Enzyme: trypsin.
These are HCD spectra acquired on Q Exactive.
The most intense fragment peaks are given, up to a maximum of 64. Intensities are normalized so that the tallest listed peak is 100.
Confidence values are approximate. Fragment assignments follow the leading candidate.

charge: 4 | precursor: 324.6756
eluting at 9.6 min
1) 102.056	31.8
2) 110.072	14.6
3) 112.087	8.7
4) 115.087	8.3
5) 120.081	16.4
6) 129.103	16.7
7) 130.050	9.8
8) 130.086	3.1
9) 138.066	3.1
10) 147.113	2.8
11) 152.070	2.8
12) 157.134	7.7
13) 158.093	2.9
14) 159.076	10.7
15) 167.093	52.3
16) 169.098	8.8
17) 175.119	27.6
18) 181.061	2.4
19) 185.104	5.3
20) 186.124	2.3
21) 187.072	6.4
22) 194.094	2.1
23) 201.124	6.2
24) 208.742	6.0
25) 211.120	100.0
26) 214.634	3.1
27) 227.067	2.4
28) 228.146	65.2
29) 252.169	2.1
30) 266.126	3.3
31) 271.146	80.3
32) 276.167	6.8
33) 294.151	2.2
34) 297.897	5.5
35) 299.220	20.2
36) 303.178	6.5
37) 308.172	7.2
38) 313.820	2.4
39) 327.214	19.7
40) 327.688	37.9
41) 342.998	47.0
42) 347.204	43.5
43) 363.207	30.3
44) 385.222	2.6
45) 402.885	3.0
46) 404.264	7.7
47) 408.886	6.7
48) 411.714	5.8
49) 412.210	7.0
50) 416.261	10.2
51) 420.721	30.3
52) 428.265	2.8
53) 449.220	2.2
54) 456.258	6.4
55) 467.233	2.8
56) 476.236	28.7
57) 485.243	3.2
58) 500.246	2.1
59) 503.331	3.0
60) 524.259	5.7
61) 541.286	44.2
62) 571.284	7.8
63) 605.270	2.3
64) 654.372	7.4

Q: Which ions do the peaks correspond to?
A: 211.120 b2-NH3; 271.146 y4 2+; 228.146 b2; 541.286 y4; 347.204 y3; 327.688 y5 2+; 102.056 imm(E); 363.207 y6 2+; 420.721 y7 2+; 476.236 y8-H2O 2+; 175.119 y1; 299.220 a3; 327.214 b3; 110.072 imm(H); 159.076 int. DA-CO; 112.087 imm(R-NH3); 571.284 b5; 654.372 y5; 308.172 int. LH(cam); 412.210 y7-NH3 2+; 276.167 y2; 408.886 y10 3+; 187.072 int. DA; 456.258 b4; 411.714 y7-H2O 2+; 524.259 y4-NH3; 266.126 int. H(cam)A; 485.243 y8 2+; 158.093 y1-NH3; 428.265 a4; 385.222 int. RVE; 500.246 int. RVED

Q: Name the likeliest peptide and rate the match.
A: ARVEDALH(cam)ATR [90%]

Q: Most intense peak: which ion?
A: Peak at m/z 211.120, assigned b2-NH3: the first 2 residues (AR), charge 1+ after loss of ammonia.